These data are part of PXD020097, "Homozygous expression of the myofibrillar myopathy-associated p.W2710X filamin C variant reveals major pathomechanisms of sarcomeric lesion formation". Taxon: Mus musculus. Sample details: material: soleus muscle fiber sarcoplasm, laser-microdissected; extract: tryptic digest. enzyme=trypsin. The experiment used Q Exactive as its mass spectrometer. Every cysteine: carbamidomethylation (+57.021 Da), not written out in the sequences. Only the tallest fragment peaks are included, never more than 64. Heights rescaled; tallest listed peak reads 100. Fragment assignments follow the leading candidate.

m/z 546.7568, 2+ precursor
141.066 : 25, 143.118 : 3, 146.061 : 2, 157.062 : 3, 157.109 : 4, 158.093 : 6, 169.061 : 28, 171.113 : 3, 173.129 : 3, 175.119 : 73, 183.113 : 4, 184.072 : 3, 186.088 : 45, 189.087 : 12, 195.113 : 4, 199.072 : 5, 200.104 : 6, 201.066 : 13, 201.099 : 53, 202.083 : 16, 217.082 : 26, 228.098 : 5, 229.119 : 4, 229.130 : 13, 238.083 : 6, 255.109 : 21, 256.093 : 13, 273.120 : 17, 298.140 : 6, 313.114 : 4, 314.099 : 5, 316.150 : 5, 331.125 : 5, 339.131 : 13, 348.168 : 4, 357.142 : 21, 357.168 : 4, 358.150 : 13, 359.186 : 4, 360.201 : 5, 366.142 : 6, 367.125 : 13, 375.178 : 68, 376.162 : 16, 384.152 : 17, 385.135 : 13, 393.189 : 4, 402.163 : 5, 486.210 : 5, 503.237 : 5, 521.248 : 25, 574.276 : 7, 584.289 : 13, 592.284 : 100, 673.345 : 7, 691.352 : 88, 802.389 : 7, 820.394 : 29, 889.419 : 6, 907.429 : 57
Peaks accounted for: y_4 (592.284) | y_5 (691.352) | y_1 (175.119) | y_2-H2O (375.178) | y_7 (907.429) | b_2 (186.088) | y_6 (820.394) | b_2-NH3 (169.061) | internal-SE (217.082) | y_3 (521.248) | b_3-H2O (255.109) | b_4-H2O (384.152) | b_3 (273.120) | internal-NS (202.083) | y_2-NH3 (376.162) | b_4-NH3 (385.135) | b_3-NH3 (256.093) | internal-SE-CO (189.087) | y_4-H2O (574.276) | y_6-H2O (802.389) | a_2 (158.093) | y_7-H2O (889.419) | internal-SEV-H2O (298.140) | internal-AQ (200.104) | internal-NSE (331.125) | y_3-H2O (503.237) | internal-SEV (316.150) | internal-SE-H2O (199.072) | b_4 (402.163) | y_2 (393.189) | internal-NSE-H2O (313.114) | internal-EV (229.119) | y_1-H2O (157.109) | internal-NS-H2O (184.072) | internal-VA-CO (143.118) | internal-VA (171.113)
Proposed peptide: ANSEVAQW[+31.9898]R 0.90
Elemental formula: C45H69N15O17
Matched intensity: 75%
Backbone bonds with an ion: 7 of 8
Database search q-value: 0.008
Precursor neutral mass: 1091.499 Da
Order not fixed by the main ion series: A1-N2